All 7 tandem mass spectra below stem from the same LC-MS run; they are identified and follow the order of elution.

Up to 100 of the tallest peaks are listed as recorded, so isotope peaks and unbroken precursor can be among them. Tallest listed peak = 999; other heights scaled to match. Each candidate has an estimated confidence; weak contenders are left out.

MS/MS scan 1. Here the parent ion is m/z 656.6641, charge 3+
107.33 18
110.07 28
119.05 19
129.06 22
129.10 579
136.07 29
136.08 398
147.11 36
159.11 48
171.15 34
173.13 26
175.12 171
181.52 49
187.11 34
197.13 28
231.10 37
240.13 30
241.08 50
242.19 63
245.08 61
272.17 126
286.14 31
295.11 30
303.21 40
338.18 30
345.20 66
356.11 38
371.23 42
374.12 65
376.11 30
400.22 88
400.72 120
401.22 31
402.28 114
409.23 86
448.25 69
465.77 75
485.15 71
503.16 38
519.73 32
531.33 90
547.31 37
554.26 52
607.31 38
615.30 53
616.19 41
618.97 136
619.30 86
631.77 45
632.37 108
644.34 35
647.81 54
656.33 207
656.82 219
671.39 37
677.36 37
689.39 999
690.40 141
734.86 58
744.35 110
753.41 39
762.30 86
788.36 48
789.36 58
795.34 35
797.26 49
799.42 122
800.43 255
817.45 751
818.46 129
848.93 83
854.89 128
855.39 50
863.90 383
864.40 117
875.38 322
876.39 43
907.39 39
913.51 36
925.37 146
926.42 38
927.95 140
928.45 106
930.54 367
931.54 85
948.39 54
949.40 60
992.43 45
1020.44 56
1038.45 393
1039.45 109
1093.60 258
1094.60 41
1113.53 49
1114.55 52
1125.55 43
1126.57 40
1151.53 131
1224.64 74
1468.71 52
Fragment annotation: y(1)+ at 175.12, y(2)+ at 303.21, y(3)+ at 402.28, y(4)+ at 531.33, y(5)+ at 632.37, y(6)+ at 689.39, y(6)++ at 345.20, y(7)+ at 817.45, y(7)++ at 409.23, y(8)+ at 930.54, y(8)++ at 465.77, y(9)+ at 1093.60, y(9)++ at 547.31, y(10)+ at 1224.64, y(12)+ at 1468.71, y(12)++ at 734.86, y(14)++ at 863.90, y(15)++ at 927.95, y(15)+++ at 618.97, b(2)+ at 242.19, b(3)+ at 371.23, b(5)+ at 615.30, b(6)+ at 744.35, b(7)+ at 875.38, b(8)+ at 1038.45, b(8)++ at 519.73, b(9)+ at 1151.53, y(6)-H2O+ at 671.39, y(7)-NH3+ at 800.43, y(7)-H2O++ at 400.22, y(7)-NH3++ at 400.72, y(8)-NH3+ at 913.51, y(14)-H2O++ at 854.89, b(8)-H2O+ at 1020.44, int TE at 231.10, int ED at 245.08, int MY at 295.11, int EED-H2O at 356.11, int EED at 374.12, int EEDE at 503.16, immonium Y at 136.08, y(7)-NH3++ M+1 at 401.22, y(15)+++ M+1 at 619.30, y(6)+ M+1 at 690.40, y(7)+ M+1 at 818.46, y(14)++ M+1 at 864.40, b(7)+ M+1 at 876.39, y(15)++ M+1 at 928.45, y(8)+ M+1 at 931.54, b(8)+ M+1 at 1039.45, y(9)+ M+1 at 1094.60
Hits:
1. IKEEDEMYLQGTEVKR	secure
Precursor error: +1.8 ppm
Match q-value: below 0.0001
Order taken from the database: none

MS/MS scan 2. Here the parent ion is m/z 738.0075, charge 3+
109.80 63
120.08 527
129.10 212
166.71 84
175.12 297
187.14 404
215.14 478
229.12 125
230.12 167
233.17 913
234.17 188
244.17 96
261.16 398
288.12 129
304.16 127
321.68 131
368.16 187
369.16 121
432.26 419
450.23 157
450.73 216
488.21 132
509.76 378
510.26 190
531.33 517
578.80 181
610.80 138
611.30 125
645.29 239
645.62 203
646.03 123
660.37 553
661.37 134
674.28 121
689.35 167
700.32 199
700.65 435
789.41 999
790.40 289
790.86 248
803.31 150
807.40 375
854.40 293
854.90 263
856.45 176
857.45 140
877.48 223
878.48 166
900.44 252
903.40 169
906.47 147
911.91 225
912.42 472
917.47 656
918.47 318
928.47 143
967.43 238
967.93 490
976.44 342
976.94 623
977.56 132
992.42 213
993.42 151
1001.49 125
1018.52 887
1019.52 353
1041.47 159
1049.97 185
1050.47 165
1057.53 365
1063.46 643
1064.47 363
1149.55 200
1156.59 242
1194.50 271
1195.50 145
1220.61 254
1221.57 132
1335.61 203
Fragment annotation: y(1)+ at 175.12, y(2)+ at 304.16, y(3)+ at 432.26, y(4)+ at 531.33, y(5)+ at 660.37, y(6)+ at 789.41, y(7)+ at 917.47, y(8)+ at 1018.52, y(8)++ at 509.76, y(9)+ at 1149.55, y(10)++ at 610.80, y(11)+ at 1335.61, y(14)++ at 854.40, y(15)++ at 911.91, y(16)++ at 976.44, y(17)++ at 1049.97, b(2)+ at 261.16, b(8)+ at 992.42, b(9)+ at 1063.46, b(10)+ at 1194.50, y(5)-H2O++ at 321.68, y(7)-NH3+ at 900.44, y(7)-H2O++ at 450.23, y(7)-NH3++ at 450.73, y(8)-NH3+ at 1001.49, y(15)-NH3++ at 903.40, y(16)-H2O++ at 967.43, y(16)-NH3++ at 967.93, b(8)-NH3++ at 488.21, a(2)+ at 233.17, int EV at 229.12, int TQ at 230.12, immonium F at 120.08, a(2)+ M+1 at 234.17, y(8)++ M+1 at 510.26, y(10)++ M+1 at 611.30, y(5)+ M+1 at 661.37, y(14)++ M+1 at 854.90, y(15)++ M+1 at 912.42, y(7)+ M+1 at 918.47, y(16)++ M+1 at 976.94, b(8)+ M+1 at 993.42, y(8)+ M+1 at 1019.52, y(17)++ M+1 at 1050.47, b(9)+ M+1 at 1064.47, b(10)+ M+1 at 1195.50
Hits:
1. LFEDKDEDAMTQEEVKER	secure
Precursor error: +0.2 ppm
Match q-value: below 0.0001
Order taken from the database: K5-E7

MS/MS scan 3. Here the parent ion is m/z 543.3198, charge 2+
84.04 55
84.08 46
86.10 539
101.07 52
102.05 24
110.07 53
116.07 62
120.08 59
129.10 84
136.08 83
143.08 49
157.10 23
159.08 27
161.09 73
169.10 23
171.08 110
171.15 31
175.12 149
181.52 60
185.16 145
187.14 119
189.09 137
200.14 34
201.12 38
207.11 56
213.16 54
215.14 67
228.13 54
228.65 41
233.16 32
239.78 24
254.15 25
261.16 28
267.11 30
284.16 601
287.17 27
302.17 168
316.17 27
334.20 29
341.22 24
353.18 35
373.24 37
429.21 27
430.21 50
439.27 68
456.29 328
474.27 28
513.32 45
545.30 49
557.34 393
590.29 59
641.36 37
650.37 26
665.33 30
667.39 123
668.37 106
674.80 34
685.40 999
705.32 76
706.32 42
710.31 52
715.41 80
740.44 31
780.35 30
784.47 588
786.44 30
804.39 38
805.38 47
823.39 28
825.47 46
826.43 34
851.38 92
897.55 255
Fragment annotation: y(1)+ at 175.12, y(4)+ at 456.29, y(5)+ at 557.34, y(6)+ at 685.40, y(7)+ at 784.47, y(8)+ at 897.55, b(2)+ at 189.09, b(3)+ at 302.17, y(4)-NH3+ at 439.27, y(6)-H2O+ at 667.39, y(6)-NH3+ at 668.37, y(6)-H2O++ at 334.20, b(2)-H2O+ at 171.08, b(3)-H2O+ at 284.16, a(2)+ at 161.09, int PA at 169.10, int LV-CO at 185.16, int TL-CO at 187.14, int VQ-CO at 200.14, int LV at 213.16, int TL at 215.14, int VQ at 228.13, int LVQ at 341.22, immonium Q-NH3 at 84.04, immonium L/I at 86.10, immonium Q at 101.07
Hits:
1. STLVQTPALR	secure
Precursor error: +0.9 ppm
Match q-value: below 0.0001
Order taken from the database: S1-T2, P7-L9

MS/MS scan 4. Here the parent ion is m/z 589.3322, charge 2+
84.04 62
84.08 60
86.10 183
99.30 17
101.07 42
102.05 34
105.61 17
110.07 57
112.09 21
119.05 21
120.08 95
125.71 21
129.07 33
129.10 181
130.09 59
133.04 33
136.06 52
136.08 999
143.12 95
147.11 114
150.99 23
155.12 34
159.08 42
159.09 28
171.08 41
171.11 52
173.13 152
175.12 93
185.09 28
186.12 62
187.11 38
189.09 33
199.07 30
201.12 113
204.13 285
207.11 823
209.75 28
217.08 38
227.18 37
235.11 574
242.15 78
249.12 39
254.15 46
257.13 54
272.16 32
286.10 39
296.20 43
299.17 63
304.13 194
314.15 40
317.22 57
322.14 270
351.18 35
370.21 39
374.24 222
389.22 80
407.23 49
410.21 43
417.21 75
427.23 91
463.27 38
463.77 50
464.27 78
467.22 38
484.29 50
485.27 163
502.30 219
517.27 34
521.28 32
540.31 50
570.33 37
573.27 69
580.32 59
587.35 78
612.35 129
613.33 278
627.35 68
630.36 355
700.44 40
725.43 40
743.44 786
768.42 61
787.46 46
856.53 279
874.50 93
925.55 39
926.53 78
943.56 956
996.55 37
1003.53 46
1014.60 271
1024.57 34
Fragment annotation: y(1)+ at 147.11, y(2)+ at 204.13, y(3)+ at 317.22, y(4)+ at 374.24, y(5)+ at 502.30, y(6)+ at 630.36, y(7)+ at 743.44, y(8)+ at 856.53, y(9)+ at 943.56, y(10)+ at 1014.60, b(2)+ at 235.11, b(3)+ at 322.14, y(1)-H2O+ at 129.10, y(1)-NH3+ at 130.09, y(2)-H2O+ at 186.12, y(2)-NH3+ at 187.11, y(5)-NH3+ at 485.27, y(6)-NH3+ at 613.33, y(9)-H2O+ at 925.55, y(9)-NH3+ at 926.53, y(9)-H2O++ at 463.27, y(9)-NH3++ at 463.77, b(3)-H2O+ at 304.13, b(4)-H2O+ at 417.21, a(2)+ at 207.11, int GI-CO at 143.12, int AS at 159.08, int GI at 171.11, int SL-CO at 173.13, int SL at 201.12, int LL at 227.18, int LQ at 242.15, int ASL-H2O at 254.15, int QQ at 257.13, int ASL at 272.16, int QGI at 299.17, int QQG at 314.15, int LQQ at 370.21, int LQQG at 427.23, immonium Q-NH3 at 84.04, immonium K-NH3 at 84.08, immonium L/I at 86.10, immonium Q at 101.07, immonium Y at 136.08
Hits:
1. YASLLQQGIGK	secure
Precursor error: -0.4 ppm
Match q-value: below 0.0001
Order taken from the database: none

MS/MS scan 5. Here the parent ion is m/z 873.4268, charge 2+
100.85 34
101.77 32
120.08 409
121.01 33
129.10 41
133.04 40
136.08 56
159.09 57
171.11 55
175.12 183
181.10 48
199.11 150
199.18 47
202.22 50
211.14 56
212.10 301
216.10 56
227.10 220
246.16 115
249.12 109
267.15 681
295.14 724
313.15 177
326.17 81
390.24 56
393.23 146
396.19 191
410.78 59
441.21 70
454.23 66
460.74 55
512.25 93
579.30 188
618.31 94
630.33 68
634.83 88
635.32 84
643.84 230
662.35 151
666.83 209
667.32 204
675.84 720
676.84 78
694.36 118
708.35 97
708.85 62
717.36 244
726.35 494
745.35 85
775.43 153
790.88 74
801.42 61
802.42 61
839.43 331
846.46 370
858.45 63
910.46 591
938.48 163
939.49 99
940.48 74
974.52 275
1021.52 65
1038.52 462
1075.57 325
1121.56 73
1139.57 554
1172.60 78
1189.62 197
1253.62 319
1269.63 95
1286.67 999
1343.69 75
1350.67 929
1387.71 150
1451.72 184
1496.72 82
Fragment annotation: y(1)+ at 175.12, y(2)+ at 246.16, y(3)+ at 393.23, y(4)+ at 579.30, y(5)+ at 726.35, y(6)+ at 839.43, y(7)+ at 910.46, y(8)+ at 1038.52, y(9)+ at 1139.57, y(10)+ at 1253.62, y(11)+ at 1350.67, y(11)++ at 675.84, y(12)+ at 1451.72, b(2)+ at 295.14, b(3)+ at 396.19, y(5)-CH4SO+ at 662.35, y(6)-CH4SO+ at 775.43, y(7)-CH4SO+ at 846.46, y(8)-CH4SO+ at 974.52, y(9)-CH4SO+ at 1075.57, y(9)-H2O+ at 1121.56, y(10)-CH4SO+ at 1189.62, y(10)-H2O++ at 618.31, y(11)-CH4SO+ at 1286.67, y(11)-CH4SO++ at 643.84, y(11)-H2O++ at 666.83, y(11)-NH3++ at 667.32, y(12)-CH4SO+ at 1387.71, y(12)-H2O++ at 717.36, a(2)+ at 267.15, int TP-CO at 171.11, int TP-H2O at 181.10, int TP at 199.11, int PN at 212.10, int NT at 216.10, int FT at 249.12, int TPN at 313.15, int PNTQ at 441.21, int PNTQA at 512.25, immonium F at 120.08, immonium W at 159.09
Hits:
1. FFTPNTQAIM[Oxidation]WFAR	secure
Precursor error: -0.3 ppm
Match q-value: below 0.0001
Order taken from the database: none

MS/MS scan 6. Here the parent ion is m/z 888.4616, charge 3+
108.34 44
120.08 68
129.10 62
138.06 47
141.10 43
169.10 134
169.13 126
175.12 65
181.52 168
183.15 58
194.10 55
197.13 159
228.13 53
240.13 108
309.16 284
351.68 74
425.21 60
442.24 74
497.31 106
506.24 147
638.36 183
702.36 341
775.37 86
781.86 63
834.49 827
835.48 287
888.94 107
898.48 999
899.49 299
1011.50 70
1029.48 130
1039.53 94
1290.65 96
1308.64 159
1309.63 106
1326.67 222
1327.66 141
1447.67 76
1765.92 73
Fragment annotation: y(1)+ at 175.12, y(4)+ at 506.24, y(6)+ at 702.36, y(6)++ at 351.68, y(8)+ at 898.48, b(3)+ at 228.13, b(6)+ at 497.31, b(12)+ at 1029.48, b(15)+ at 1326.67, b(20)+ at 1765.92, y(4)-CH4SO+ at 442.24, y(6)-CH4SO+ at 638.36, y(8)-CH4SO+ at 834.49, b(15)-H2O+ at 1308.64, int PA-CO at 141.10, int PA at 169.10, int PV-CO at 169.13, int PV at 197.13, int PAA at 240.13, y(8)-CH4SO+ M+1 at 835.48, y(8)+ M+1 at 899.49
Hits:
1. GGLLGVDGESGSPSLPAASLPVPVPSM[Oxidation]R	probable
Precursor error: -0.2 ppm
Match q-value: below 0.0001
Order taken from the database: G1-L3, L4-V6, D7-S12, P13-L15, P16-L20, P21-V22, P23-V24, P25-M27

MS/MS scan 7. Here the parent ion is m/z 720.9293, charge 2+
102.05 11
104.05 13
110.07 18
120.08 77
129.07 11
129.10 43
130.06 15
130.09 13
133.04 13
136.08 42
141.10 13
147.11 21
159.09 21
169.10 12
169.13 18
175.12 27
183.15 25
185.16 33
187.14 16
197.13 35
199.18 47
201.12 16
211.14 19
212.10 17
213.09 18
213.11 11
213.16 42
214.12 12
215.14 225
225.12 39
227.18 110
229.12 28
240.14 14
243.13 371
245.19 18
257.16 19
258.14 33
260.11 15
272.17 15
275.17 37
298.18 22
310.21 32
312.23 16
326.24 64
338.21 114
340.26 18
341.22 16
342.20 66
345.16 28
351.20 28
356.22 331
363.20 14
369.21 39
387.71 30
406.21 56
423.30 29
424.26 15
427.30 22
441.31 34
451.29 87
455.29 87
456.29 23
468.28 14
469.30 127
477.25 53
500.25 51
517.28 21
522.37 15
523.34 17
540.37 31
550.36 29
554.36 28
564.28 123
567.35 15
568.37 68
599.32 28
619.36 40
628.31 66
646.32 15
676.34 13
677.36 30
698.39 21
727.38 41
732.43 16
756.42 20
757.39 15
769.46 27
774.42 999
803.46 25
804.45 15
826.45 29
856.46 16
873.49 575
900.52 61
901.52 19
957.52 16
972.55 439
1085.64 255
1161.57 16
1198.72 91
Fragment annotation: y(1)+ at 147.11, y(2)+ at 275.17, y(3)+ at 406.21, y(4)+ at 477.25, y(5)+ at 564.28, y(6)+ at 677.36, y(7)+ at 774.42, y(7)++ at 387.71, y(8)+ at 873.49, y(9)+ at 972.55, y(10)+ at 1085.64, y(11)+ at 1198.72, b(2)+ at 243.13, b(3)+ at 356.22, b(4)+ at 469.30, b(5)+ at 568.37, y(1)-H2O+ at 129.10, y(1)-NH3+ at 130.09, y(2)-H2O+ at 257.16, y(2)-NH3+ at 258.14, y(7)-NH3+ at 757.39, y(8)-NH3+ at 856.46, b(2)-H2O+ at 225.12, b(3)-H2O+ at 338.21, b(4)-H2O+ at 451.29, b(5)-H2O+ at 550.36, a(1)+ at 102.05, a(2)+ at 215.14, a(4)+ at 441.31, a(5)+ at 540.37, int VP-CO at 169.13, int PL-CO at 183.15, int LV-CO at 185.16, int VP at 197.13, int LL-CO at 199.18, int LS at 201.12, int PL at 211.14, int LV at 213.16, int LL at 227.18, int MQ at 260.11, int PLS at 298.18, int VPL at 310.21, int LVV at 312.23, int LLV at 326.24, int LLL at 340.26, int PLSA at 369.21, int PLSAM at 500.25, int PLSAMQ at 628.31, immonium M at 104.05
Hits:
1. ELLLVVPLSAMQK	secure
Precursor error: +1.3 ppm
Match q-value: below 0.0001
Order taken from the database: E1-L2

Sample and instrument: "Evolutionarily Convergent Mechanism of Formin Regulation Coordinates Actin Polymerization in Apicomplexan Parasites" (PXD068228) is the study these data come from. Organism of origin: Toxoplasma gondii ME49. Sample details: strain: ME49; extract: in-gel tryptic digest. Enzyme: trypsin. Instrument of acquisition: Orbitrap Eclipse.